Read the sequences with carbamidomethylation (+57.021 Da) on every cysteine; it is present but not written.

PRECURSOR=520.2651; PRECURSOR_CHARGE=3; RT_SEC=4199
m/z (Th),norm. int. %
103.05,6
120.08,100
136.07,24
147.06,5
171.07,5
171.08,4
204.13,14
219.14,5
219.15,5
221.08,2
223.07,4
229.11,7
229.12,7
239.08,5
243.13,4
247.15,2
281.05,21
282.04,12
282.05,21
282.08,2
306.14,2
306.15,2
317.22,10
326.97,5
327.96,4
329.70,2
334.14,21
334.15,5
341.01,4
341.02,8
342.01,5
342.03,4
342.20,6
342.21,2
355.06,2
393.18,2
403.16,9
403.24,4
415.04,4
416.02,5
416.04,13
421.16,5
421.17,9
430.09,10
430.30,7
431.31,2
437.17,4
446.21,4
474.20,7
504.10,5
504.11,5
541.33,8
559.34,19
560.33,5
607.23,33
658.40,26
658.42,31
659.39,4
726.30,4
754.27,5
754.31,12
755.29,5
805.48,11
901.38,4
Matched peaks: {"120.08": "imm. F", "607.23": "b6", "658.42": "y6", "136.07": "imm. Y", "334.14": "b3", "559.34": "y5", "204.13": "y2", "754.31": "b7", "805.48": "y7", "317.22": "y3", "403.16": "b4-H2O", "421.17": "b4", "541.33": "y5-H2O", "474.20": "b5-H2O", "229.12": "VE internal", "430.30": "y4", "342.20": "VEL internal", "171.07": "b2", "219.15": "FV-CO internal", "243.13": "EL internal", "403.24": "y7(2+)", "437.17": "YSAD internal", "726.30": "a7", "901.38": "b8", "247.15": "FV internal", "306.14": "a3", "329.70": "y6(2+)", "393.18": "a4", "431.31": "y4 isotope"}
Call: [+26.0157]-SGYSADFFVELLGK
Confidence in the match: high
Modified residues: an acetaldehyde adduct on the N-terminus; Calculated monoisotopic mass: 1557.7715 Da; Error: +1.3 ppm; Share of listed intensity explained: 62%; Cleavages seen: 10 of 13; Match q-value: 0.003; Order taken from the database: S1-G2, A5-D6, G13-K14

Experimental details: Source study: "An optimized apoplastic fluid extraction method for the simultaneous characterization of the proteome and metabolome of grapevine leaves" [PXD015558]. Organism: Vitis vinifera. The sample: material: leaf apoplastic fluid; extract: apoplastic proteins, methanol/ammonium acetate precipitated, in-gel trypsin digest. The digesting enzyme was trypsin. Spectrometer: TripleTOF 6600.